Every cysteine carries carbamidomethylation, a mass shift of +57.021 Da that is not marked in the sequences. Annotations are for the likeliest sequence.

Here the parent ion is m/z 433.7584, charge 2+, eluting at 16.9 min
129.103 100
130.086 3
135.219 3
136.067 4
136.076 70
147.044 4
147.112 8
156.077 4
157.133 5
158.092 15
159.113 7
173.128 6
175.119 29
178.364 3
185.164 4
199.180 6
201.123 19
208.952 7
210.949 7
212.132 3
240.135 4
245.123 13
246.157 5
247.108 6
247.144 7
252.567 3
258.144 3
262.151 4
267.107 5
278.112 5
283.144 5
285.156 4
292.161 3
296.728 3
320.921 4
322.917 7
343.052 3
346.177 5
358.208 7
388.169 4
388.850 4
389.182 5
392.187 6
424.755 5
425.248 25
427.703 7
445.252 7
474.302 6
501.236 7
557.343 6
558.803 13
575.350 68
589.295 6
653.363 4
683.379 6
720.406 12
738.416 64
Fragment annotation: y1 175.119; y2 262.151; y4 474.302; y5 575.350; y6 738.416; b2 292.161; y1-NH3 158.092; y2-NH3 245.123; y3-NH3 358.208; y5-H2O 557.343; y6-H2O 720.406; p-H2O 2+ 424.755; p-NH3 2+ 425.248; int TV-CO 173.128; int TV 201.123; immonium Y 136.076
Sequence: KYTVLSR
Assignment confidence: very strong
Mods: none
Theoretical neutral mass: 865.5022 Da
Precursor mass error: +0.1 ppm
From protein: Large ribosomal subunit protein uL13 (rpl13a, Q553M7)
Position in protein: 134-140
Protein's organism: Dictyostelium discoideum
Order not shown by the fragments: V4-L5

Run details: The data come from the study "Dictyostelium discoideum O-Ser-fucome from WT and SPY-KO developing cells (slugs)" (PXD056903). Sample species: Dictyostelium discoideum. Sample details: strain: AX3; genotype: wild type; treatment: immunoprecipitation with anti-O-Ser-fucose antibody; extract: anti-FOS immunoprecipitate. Proteins were cut into peptides with trypsin. Instrument = Q Exactive Plus; fragmentation = HCD.